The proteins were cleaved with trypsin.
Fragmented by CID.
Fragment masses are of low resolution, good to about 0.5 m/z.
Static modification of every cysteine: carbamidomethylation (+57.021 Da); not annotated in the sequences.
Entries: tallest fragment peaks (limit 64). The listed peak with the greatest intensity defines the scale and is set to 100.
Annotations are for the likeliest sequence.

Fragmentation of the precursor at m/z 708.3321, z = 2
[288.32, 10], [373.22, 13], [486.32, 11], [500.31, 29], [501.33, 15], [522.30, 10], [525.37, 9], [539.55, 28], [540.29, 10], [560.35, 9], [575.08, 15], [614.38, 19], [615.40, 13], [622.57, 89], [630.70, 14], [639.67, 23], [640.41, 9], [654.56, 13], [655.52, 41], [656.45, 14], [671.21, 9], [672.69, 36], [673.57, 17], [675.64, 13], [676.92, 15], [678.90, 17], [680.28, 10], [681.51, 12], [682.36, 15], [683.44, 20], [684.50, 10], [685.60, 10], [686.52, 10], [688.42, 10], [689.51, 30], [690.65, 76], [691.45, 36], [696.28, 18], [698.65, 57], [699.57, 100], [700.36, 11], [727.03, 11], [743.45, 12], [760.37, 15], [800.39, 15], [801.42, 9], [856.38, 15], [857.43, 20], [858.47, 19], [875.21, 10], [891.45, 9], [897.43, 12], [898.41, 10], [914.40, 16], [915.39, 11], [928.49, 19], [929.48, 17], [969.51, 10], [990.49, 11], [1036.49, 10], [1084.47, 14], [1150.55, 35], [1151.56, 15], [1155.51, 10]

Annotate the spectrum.
560.35: y5
689.51: y6 +E
760.37: y7 +A
1036.49: y9 +FE
1150.55: y10 +N
856.38: b7
969.51: b8 +L
1084.47: b9 +D
1155.51: b10 +A
699.57: precursor-H2O++
1151.56: y10 M+1

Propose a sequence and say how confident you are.
HQNFEAELDANK (0.99)

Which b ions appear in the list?
b7, b8, b9 and b10.

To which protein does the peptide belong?
Spectrin alpha chain (CGI_10025721, K1R401), residues 627 to 638.

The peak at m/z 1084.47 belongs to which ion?
The identity of the m/z 1084.47 peak is b9: the first 9 residues (HQNFEAELD), charge 1+.

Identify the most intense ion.
m/z 699.57 = precursor-H2O++; the whole peptide after loss of water.